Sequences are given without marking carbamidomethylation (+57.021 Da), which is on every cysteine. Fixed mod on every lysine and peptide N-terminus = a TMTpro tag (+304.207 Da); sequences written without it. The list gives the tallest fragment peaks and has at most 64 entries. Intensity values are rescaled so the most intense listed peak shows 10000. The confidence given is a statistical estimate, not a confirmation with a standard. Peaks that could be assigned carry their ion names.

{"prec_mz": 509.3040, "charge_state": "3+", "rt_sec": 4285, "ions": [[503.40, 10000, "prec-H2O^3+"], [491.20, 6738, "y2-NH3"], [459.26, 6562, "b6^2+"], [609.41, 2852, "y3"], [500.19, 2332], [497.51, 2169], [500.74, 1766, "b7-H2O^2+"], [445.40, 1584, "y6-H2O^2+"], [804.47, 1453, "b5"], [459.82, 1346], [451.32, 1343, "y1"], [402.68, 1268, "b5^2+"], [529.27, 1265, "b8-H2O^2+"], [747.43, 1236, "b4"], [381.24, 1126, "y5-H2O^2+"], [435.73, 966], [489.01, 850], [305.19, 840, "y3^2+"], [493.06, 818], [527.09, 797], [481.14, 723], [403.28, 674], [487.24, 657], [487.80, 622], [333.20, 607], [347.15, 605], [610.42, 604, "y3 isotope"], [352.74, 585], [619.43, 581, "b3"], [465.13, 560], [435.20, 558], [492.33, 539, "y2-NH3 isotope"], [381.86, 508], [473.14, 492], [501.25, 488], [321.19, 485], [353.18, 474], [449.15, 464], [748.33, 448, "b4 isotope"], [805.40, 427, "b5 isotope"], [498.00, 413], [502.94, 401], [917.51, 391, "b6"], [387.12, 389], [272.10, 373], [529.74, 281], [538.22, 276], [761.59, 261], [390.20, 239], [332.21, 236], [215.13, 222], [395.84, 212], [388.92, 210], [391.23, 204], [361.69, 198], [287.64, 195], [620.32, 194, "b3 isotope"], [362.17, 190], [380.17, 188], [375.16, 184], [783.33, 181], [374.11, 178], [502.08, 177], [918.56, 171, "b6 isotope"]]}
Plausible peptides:
1. GWAQGLTGK	almost certain
Precursor error: -0.5 ppm
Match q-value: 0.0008
Protein: peptidylprolyl isomerase (KY5_1441c, A0A291Q428)
Position in protein: 282-290
Precursor neutral mass: 1524.890 Da
Order not shown by the fragments: G1-A3, T7-G8

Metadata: Taxon: Streptomyces formicae. The sample: material: whole-cell biomass; medium: SFM agar; time: 5 days growth. enzyme=trypsin. Instrument: Orbitrap Eclipse (fragmentation by CID). Fragment masses are of low resolution, good to about 0.5 m/z.